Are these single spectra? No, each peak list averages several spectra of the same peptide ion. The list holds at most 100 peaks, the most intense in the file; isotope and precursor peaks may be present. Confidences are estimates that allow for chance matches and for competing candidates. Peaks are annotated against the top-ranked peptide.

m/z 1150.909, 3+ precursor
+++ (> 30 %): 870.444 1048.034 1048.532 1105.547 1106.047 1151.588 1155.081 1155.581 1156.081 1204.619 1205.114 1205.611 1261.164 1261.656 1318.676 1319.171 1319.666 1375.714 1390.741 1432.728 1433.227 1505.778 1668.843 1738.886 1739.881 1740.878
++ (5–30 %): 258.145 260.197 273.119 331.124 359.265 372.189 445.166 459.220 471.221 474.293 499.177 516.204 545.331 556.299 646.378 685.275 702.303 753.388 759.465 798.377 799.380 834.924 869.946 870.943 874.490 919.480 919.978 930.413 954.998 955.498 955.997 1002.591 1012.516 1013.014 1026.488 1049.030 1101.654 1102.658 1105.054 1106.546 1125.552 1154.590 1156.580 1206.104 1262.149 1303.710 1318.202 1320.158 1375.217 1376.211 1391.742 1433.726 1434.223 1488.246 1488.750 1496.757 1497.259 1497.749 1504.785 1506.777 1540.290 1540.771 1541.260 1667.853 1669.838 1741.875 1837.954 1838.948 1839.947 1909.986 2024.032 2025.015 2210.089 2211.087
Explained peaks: 258.145 [b3] | 260.197 [y2] | 273.119 [int(ANS)] | 331.124 [int(SQD)] | 359.265 [y3] | 372.189 [b4] | 445.166 [int(NSQD)] | 459.220 [b5] | 474.293 [y4] | 545.331 [y5] | 646.378 [y6] | 685.275 [b7-NH3] | 702.303 [b7] | 759.465 [y7] | 869.946 [y16^2+] | 870.444 [y16^2+ isotope] | 870.943 [y16^2+ 2nd isotope] | 874.490 [y8] | 919.480 [y17^2+] | 919.978 [y17^2+ isotope] | 930.413 [b9] | 954.998 [y18^2+] | 955.498 [y18^2+ isotope] | 955.997 [y18^2+ 2nd isotope] | 1002.591 [y9] | 1012.516 [y19^2+] | 1013.014 [y19^2+ isotope] | 1026.488 [b10-NH3] | 1048.034 [y20^2+] | 1048.532 [y20^2+ isotope] | 1049.030 [y20^2+ 2nd isotope] | 1101.654 [y10] | 1102.658 [y10 isotope] | 1105.547 [y21^2+] | 1106.047 [y21^2+ isotope] | 1106.546 [y21^2+ 2nd isotope] | 1125.552 [b11-NH3] | 1155.081 [y22^2+] | 1155.581 [y22^2+ isotope] | 1156.081 [y22^2+ 2nd isotope] | 1156.580 [y22^2+ 3rd isotope] | 1204.619 [y23^2+] | 1205.114 [y23^2+ isotope] | 1205.611 [y23^2+ 2nd isotope] | 1206.104 [y23^2+ 3rd isotope] | 1261.164 [y24^2+] | 1261.656 [y24^2+ isotope] | 1262.149 [y24^2+ 2nd isotope] | 1303.710 [y12] | 1318.676 [y25^2+] | 1319.171 [y25^2+ isotope] | 1319.666 [y25^2+ 2nd isotope] | 1320.158 [y25^2+ 3rd isotope] | 1375.217 [y26^2+] | 1375.714 [y26^2+ isotope] | 1376.211 [y26^2+ 2nd isotope] | 1390.741 [y13] | 1391.742 [y13 isotope] | 1432.728 [y27^2+] | 1433.227 [y27^2+ isotope] | 1433.726 [y27^2+ 2nd isotope] | 1434.223 [y27^2+ 3rd isotope] | 1488.246 [y28-NH3^2+] | 1488.750 [y28-NH3^2+ isotope] | 1496.757 [y28^2+] | 1497.259 [y28^2+ isotope] | 1497.749 [y28^2+ 2nd isotope] | 1504.785 [y14] | 1505.778 [y14 isotope] | 1506.777 [y14 2nd isotope] | 1540.290 [y29^2+] | 1540.771 [y29^2+ isotope] | 1541.260 [y29^2+ 2nd isotope] | 1667.853 [y15] | 1668.843 [y15 isotope] | 1669.838 [y15 2nd isotope] | 1738.886 [y16] | 1739.881 [y16 isotope] | 1740.878 [y16 2nd isotope] | 1741.875 [y16 3rd isotope] | 1837.954 [y17] | 1838.948 [y17 isotope] | 1839.947 [y17 2nd isotope] | 2024.032 [y19] | 2025.015 [y19 isotope] | 2210.089 [y21] | 2211.087 [y21 isotope]
Ranked matches:
1. SVANSQDIDLVVDAN(deam)AVAYNSSDVKDITADVLK - 85%
2. SVANSQDIDLVVDANAVAYN(deam)SSDVKDITADVLK - 15%
These differ only in where the modification sits.
Calculated mass: 3449.7050 Da
Share of listed intensity explained: 92%
Cleavages seen: 28 of 32
Source protein: Chaperone protein Skp (skp, P0AEU7)
Organism: Escherichia coli
Residues the ladder does not order: S1-A3, S22-D23, L32-K33

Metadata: Sample source (organism): Escherichia coli. For these spectra the fragmentation method was HCD.